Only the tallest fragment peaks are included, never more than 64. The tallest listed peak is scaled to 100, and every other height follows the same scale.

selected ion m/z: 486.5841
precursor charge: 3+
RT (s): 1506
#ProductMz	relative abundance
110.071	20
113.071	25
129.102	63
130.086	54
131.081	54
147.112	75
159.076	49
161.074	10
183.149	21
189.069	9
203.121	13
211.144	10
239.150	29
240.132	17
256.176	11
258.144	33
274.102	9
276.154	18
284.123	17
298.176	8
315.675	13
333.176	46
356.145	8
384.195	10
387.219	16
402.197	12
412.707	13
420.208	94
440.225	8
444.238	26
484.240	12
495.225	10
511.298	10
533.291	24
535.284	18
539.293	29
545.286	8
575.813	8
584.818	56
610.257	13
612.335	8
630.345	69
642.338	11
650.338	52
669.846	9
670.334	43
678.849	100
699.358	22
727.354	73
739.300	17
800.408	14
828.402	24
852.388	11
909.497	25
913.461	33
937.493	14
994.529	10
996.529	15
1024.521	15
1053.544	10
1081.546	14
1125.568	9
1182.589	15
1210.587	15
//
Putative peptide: TGMVRPGEPLSGEK
Assignment confidence: 0.99
Competing matches: none in contention
Modifications: none | Molecular formula: C61H104N18O21S | Calculated monoisotopic mass: 1456.7344 Da | Precursor mass error: -2.7 ppm | Bond coverage: 13 of 13 | Order taken from the database: none
What each peak is: 129.102 is y1-H2O | 130.086 is y1-NH3 | 131.081 is a2 | 147.112 is y1 | 159.076 is b2 | 161.074 is internal-GM-CO | 183.149 is internal-PL-CO | 189.069 is internal-GM | 211.144 is internal-PL | 256.176 is internal-VR | 258.144 is y2-H2O | 274.102 is internal-SGE | 276.154 is y2 | 284.123 is internal-PGE | 298.176 is internal-PLS | 315.675 is y6²⁺ | 333.176 is y3 | 387.219 is internal-MVR | 402.197 is y4-H2O | 420.208 is y4 | 440.225 is internal-RPGE | 444.238 is internal-GMVR | 484.240 is internal-PLSGE | 533.291 is y5 | 535.284 is y10²⁺ | 545.286 is b5 | 575.813 is y11-H2O²⁺ | 584.818 is y11²⁺ | 612.335 is y6-H2O | 630.345 is y6 | 642.338 is b6 | 650.338 is y12²⁺ | 669.846 is y13-H2O²⁺ | 670.334 is y13-NH3²⁺ | 678.849 is y13²⁺ | 699.358 is b7 | 800.408 is a8 | 828.402 is b8 | 913.461 is y9 | 1125.568 is b11 | 1182.589 is b12

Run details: Conditions of this sample: run type: standard. Spectra were acquired by HCD fragmentation. These are synthetic peptides, not a digest.